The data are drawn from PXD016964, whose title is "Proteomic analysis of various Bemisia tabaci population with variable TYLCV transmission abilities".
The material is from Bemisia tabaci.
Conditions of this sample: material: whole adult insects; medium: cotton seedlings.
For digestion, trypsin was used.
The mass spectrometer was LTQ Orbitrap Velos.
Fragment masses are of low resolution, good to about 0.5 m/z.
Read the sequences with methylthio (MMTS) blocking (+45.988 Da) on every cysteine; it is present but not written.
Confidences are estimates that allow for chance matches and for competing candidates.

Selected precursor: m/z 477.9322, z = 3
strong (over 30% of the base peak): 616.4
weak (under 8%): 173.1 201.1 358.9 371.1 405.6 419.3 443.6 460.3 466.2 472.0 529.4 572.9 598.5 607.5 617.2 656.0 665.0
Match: SLSSIVEEGNKLR, probability 0.90
Chemical formula: C60H106N18O22
Mass error: +1.3 ppm
Explained intensity: 79%
Bond coverage: 2 of 12
From protein: SP33.23 (A0A7S5HGA9)
Residues: 232-244
Marked peaks:
173.1  a2
201.1  b2
529.4  y9++
607.5  y11-H2O++
616.4  y11++